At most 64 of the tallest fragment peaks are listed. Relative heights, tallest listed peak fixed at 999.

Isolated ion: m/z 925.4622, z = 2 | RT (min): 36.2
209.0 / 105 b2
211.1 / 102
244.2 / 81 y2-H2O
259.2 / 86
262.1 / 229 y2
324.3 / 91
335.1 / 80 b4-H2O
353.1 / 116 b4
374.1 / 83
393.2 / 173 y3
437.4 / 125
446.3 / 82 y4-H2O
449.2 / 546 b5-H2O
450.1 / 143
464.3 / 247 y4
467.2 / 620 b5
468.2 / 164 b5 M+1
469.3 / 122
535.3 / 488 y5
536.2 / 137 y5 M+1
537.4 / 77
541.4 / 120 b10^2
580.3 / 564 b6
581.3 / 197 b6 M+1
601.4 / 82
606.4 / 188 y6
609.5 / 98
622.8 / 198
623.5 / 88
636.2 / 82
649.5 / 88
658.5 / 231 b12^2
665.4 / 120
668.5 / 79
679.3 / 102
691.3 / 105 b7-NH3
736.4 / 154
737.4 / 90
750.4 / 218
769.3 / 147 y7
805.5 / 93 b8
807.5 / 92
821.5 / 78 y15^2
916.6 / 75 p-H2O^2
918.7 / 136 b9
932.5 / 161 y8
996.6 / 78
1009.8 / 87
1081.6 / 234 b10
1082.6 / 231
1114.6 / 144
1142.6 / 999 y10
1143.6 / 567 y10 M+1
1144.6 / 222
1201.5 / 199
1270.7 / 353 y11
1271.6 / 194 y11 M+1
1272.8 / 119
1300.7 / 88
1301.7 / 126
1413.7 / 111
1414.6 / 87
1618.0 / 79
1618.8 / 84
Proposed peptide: (-17.03)-QPGSNIKPLYYAAAMDK
Confidence in the match: near certain
Chemical formula: C84H128N20O25S; Precursor error: +1.0 ppm; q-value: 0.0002; Precursor neutral mass: 1848.910 Da; Order not shown by the fragments: Q1-P2, G3-S4, D16-K17

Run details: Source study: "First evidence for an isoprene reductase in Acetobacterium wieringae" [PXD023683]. Experimental condition: organism: enrichment culture (Acetobacterium wieringae and Comamonas sp.); material: cells; medium: H2/bicarbonate minimal medium; treatment: no isoprene; time: 10 days. Proteolysis: trypsin. Instrument and fragmentation method: Orbitrap Fusion Lumos, HCD. Low-resolution MS/MS; allow 0.5 m/z on fragment masses.